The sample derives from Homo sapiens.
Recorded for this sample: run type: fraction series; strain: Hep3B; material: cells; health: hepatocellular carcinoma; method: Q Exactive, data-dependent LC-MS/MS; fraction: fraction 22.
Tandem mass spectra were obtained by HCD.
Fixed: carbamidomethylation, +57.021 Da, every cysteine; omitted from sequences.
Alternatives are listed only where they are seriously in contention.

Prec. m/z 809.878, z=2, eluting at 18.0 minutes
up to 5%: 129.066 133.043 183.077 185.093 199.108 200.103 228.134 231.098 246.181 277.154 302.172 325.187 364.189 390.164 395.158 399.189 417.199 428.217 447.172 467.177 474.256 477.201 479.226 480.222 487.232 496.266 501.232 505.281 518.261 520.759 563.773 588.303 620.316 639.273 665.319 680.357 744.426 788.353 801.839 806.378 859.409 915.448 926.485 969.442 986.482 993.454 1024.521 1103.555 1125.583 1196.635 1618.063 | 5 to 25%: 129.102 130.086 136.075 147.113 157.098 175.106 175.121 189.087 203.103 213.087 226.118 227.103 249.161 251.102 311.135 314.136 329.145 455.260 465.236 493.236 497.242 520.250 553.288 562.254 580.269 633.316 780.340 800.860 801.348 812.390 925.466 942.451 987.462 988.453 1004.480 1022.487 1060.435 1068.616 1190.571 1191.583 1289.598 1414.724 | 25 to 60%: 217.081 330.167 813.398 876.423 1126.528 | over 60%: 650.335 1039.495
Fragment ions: 136.08 [imm(Y)], 157.10 [SP-CO internal], 175.12 [y1], 185.09 [SP internal], 189.09 [a2], 199.11 [PE-CO internal], 217.08 [b2], 227.10 [PE internal], 249.16 [LY-CO internal], 251.10 [YS internal], 277.15 [LY internal], 302.17 [a3], 314.14 [SPE internal], 330.17 [b3], 364.19 [LYS internal], 465.24 [a4], 477.20 [YSPE internal], 493.24 [b4], 496.27 [y4], 520.25 [y9^2], 553.29 [y5], 562.25 [b5-H2O], 563.77 [y10^2], 580.27 [b5], 633.32 [y6-NH3], 650.34 [y6], 788.35 [b7-H2O], 800.86 [precursor-H2O^2], 813.40 [y7], 942.45 [y8], 969.44 [b8], 1022.49 [y9-NH3], 1039.50 [y9], 1126.53 [y10], 1289.60 [y11]
Candidate sequences:
#1 TDLYSPEYPGPSHR: firm, 99%
Formula: C72H103N19O24; From protein: Septin-7 (SEPTIN7, Q16181); Protein positions: 73-86; Species: Homo sapiens